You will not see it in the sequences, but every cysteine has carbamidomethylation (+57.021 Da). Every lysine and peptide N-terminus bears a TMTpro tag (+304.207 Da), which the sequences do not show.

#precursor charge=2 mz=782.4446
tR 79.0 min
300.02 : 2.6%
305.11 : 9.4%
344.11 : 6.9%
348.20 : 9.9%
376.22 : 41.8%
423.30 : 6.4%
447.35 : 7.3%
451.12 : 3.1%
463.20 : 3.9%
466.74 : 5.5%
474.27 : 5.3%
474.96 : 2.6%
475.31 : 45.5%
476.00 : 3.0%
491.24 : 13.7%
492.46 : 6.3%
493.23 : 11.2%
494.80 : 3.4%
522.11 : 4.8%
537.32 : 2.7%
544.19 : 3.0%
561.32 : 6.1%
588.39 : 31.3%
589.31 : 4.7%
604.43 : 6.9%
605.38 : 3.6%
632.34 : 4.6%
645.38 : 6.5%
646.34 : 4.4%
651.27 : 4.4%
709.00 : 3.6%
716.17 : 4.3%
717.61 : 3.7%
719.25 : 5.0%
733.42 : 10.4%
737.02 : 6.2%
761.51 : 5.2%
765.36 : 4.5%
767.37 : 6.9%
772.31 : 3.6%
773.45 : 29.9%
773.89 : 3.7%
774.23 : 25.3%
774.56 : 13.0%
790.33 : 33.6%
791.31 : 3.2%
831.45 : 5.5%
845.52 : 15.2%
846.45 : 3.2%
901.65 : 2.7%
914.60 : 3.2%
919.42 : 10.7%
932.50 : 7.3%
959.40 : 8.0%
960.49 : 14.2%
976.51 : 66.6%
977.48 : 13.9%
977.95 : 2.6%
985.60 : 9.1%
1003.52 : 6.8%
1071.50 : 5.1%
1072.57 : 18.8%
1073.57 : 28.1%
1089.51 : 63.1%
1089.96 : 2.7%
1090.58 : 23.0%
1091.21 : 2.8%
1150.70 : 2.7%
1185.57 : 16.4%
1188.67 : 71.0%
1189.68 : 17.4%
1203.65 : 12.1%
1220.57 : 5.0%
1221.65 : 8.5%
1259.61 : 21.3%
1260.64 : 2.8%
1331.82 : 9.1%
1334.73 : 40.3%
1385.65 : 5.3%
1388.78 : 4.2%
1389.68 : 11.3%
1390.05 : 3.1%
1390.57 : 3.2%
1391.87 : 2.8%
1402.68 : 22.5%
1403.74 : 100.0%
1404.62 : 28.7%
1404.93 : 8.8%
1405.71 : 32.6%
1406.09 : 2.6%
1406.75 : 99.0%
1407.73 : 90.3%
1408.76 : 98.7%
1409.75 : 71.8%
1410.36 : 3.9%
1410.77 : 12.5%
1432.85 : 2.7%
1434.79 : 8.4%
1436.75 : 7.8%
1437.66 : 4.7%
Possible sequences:
1) AVIGEASASLWR (confidence 99%)
PTMs: only the fixed ones
Theoretical neutral mass: 1562.8741 Da
Explained intensity: 38%
Bonds covered: 11 of 11
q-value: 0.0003
Species: Streptomyces formicae
Annotated peaks:
ion	m/z
y(3) +LWR	474.27
y(4) +S	561.32
y(5) +A	632.34
y(7) +AS	790.33
y(8) +E	919.42
y(9) +G	976.51
y(10) +I	1089.51
y(11) +V	1188.67
b(1) +A	376.22
b(2) +V	475.31
b(3) +I	588.39
b(4) +G	645.38
b(6) +EA	845.52
b(7) +S	932.50
b(8) +A	1003.52
b(10) +SL	1203.65
b(11) +W	1389.68
y(2)-NH3	344.11
y(4)-NH3	544.19
y(7)-H2O	772.31
y(9)-NH3	959.40
y(10)-H2O	1071.50
b(7)-H2O	914.60
b(8)-H2O	985.60
b(10)-H2O	1185.57
a(1)	348.20
a(2)	447.35
b(9)-H2O or y(10)-NH3	1072.57
precursor-H2O^2	773.45
b(3) isotope	589.31
y(7) isotope	791.31
b(6) isotope	846.45
y(9) isotope	977.48
y(11) isotope	1189.68

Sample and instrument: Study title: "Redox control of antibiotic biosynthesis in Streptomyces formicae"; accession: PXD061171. The sample is from Streptomyces formicae. The sample: material: whole-cell biomass; medium: SFM agar; time: 5 days growth. The proteins underwent trypsin digestion. Precursors were fragmented using CID; instrument: Orbitrap Eclipse. Expect fragment mass errors of up to 0.5 m/z.